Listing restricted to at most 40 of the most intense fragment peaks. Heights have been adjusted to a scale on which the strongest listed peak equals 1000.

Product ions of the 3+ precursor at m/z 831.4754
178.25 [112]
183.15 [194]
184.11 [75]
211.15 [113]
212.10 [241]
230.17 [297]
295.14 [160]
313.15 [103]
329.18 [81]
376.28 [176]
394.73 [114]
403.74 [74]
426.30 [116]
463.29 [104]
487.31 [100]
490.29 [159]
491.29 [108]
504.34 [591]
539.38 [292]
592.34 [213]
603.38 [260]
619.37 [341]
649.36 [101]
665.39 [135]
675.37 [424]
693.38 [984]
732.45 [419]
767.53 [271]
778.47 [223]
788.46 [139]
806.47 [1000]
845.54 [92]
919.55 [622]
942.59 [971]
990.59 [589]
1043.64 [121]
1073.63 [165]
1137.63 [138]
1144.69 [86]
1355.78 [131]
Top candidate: [+229.1629]-GGFTTILAM[+15.9949]PNTTPILDQK[+229.1629] - very strong, 99%
Elemental formula: C106[13C]8H188N24[15N]2O33S
Error: +11.3 ppm
Share of listed intensity explained: 85%
Protein's organism: Desulfitobacterium hafniense
Measured neutral mass: 2491.404 Da
Matched peaks: 183.15 = internal PI-CO, 184.11 = internal PN-CO, 211.15 = internal PI, 212.10 = internal PN, 230.17 = whole tag, 295.14 = internal PNT-H2O, 313.15 = internal PNT, 376.28 = y1, 463.29 = a3, 487.31 = y2-NH3, 491.29 = b3, 504.34 = y2, 592.34 = b4, 619.37 = y3, 665.39 = a5, 675.37 = b5-H2O, 693.38 = b5, 732.45 = y4, 778.47 = a6, 788.46 = b6-H2O, 806.47 = b6, 845.54 = y5, 919.55 = b7, 942.59 = y6, 990.59 = b8, 1043.64 = y7, 1073.63 = b9-CH4SO, 1137.63 = b9, 1144.69 = y8, 1355.78 = y10

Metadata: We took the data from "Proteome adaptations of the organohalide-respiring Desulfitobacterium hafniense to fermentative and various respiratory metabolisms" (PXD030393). Material from Desulfitobacterium hafniense DCB-2 was analysed. Sample details: strain: DCB-2; material: cells; extract: OFF-Gel peptide fraction; fraction: 07. The digestion used trypsin. Instrument: Orbitrap Fusion Lumos, HCD.